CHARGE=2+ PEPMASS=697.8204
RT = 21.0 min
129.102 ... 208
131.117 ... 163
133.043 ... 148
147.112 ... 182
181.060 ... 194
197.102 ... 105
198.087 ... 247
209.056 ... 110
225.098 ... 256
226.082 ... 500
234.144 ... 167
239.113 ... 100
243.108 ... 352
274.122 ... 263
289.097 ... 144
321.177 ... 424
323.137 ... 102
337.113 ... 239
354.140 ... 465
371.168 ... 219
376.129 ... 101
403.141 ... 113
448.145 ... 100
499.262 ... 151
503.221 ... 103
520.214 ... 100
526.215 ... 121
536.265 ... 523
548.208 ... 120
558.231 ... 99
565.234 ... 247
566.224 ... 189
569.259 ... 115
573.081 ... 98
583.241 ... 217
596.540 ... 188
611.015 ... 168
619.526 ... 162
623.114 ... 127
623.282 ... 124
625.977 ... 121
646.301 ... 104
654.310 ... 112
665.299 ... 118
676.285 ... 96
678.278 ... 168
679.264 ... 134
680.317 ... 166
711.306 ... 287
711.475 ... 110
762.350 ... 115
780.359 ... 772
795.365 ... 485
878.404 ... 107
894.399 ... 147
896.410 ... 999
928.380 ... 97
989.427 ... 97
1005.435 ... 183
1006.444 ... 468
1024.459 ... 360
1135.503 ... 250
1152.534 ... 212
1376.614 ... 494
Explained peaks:
| m/z | ion |
|---|---|
| 147.112 | y1 |
| 234.144 | y2 |
| 321.177 | y3 |
| 536.265 | y5 |
| 795.365 | y7 |
| 896.410 | y8 |
| 1024.459 | y9 |
| 1152.534 | y10 |
| 243.108 | b2 |
| 371.168 | b3 |
| 129.102 | y1-H2O |
| 678.278 | y6-H2O |
| 679.264 | y6-NH3 |
| 878.404 | y8-H2O |
| 1135.503 | y10-NH3 |
| 225.098 | b2-H2O |
| 226.082 | b2-NH3 |
| 354.140 | b3-NH3 |
| 583.241 | b5-NH3 |
| 376.129 | int. C(cam)SQ |
| 133.043 | immonium C(cam) |
Sequences that fit:
  QNQQTVC(cam)SQSSK (prob. 0.99)
Chemical formula: C53H91N19O23S
Monoisotopic mass: 1393.6256 Da
Mass error: +0.5 ppm
Bonds covered: 8 of 11
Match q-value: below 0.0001
Measured neutral mass: 1393.626 Da

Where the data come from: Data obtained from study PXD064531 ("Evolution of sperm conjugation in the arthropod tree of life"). Recorded for this sample: organism: Cuerna striata; material: spermatostyles (pooled from several males); extract: SDS-PAGE gel slice, in-gel tryptic digest; fraction: gel slice 4. The peptides result from digestion with trypsin. What were the spectra measured on? Orbitrap Fusion Lumos.